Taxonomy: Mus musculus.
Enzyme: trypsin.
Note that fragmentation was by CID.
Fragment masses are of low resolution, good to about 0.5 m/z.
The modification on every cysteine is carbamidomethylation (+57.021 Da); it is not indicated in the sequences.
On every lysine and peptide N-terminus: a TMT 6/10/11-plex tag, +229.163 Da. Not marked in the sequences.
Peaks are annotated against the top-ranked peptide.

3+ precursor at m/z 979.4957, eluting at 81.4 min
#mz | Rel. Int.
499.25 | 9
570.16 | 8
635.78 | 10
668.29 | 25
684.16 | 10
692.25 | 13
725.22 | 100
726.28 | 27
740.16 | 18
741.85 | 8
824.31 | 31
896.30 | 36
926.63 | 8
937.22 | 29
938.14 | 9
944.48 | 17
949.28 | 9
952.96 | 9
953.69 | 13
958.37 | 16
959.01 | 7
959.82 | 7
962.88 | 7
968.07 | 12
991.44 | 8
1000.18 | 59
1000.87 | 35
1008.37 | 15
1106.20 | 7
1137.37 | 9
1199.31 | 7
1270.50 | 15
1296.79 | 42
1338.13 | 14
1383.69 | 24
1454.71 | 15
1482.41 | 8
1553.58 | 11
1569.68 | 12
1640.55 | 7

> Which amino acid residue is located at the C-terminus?
R, that is, arginine.

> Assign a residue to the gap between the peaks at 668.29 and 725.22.
That is a gap of 56.93, so it matches glycine (G) (residue mass 57.02).

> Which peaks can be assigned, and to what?
ion	m/z
b8 2+	499.25
b3	570.16
b11 2+	635.78
y6	668.29
y13 2+	684.16
b12 2+	692.25
y7	725.22
y7 13C	726.28
b5	740.16
y14 2+	741.85
y8	824.31
b7	896.30
y18 2+	926.63
y9	937.22
y9 13C	938.14
y10-NH3 or b18-H2O 2+	991.44
b18 2+	1000.18
y10	1008.37
b10	1199.31
b11	1270.50
y26 2+	1296.79
b25 2+	1338.13
b12	1383.69
b13	1454.71
y14	1482.41
y15	1553.58
b14	1569.68
b15	1640.55

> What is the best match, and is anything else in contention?
  DPQGLGVTSDAIADACQALVGPTAHSR	confident

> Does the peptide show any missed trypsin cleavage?
The peptide contains none.

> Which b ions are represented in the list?
b3, b5, b7, b8, b10, b11, b12, b13, b14, b15, b18 and b25.